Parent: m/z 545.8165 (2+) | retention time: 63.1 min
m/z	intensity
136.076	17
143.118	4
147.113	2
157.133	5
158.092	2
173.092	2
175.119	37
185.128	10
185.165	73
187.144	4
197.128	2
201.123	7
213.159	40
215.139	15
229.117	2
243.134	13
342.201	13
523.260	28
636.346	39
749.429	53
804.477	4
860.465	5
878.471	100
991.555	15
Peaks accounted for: 175.119 y1 +R | 523.260 y4 +NAY | 636.346 y5 +I | 749.429 y6 +L | 878.471 y7 +E | 991.555 y8 +L | 213.159 b2 +VL | 342.201 b3 +E | 158.092 y1-NH3 | 860.465 y7-H2O | 185.165 a2 | 215.139 LE-CO internal | 243.134 LE internal | 136.076 Imm-Y
Match: VLELINAYR (99%)
Formula: C50H83N13O14
Calculated mass: 1089.6182 Da
Precursor error: +0.2 ppm
Backbone bonds with an ion: 6 of 8
Neutral mass: 1089.618 Da
Residues the ladder does not order: N6-Y8

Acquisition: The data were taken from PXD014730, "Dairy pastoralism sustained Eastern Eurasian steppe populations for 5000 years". Digested with trypsin. Instrument for these spectra: Q Exactive.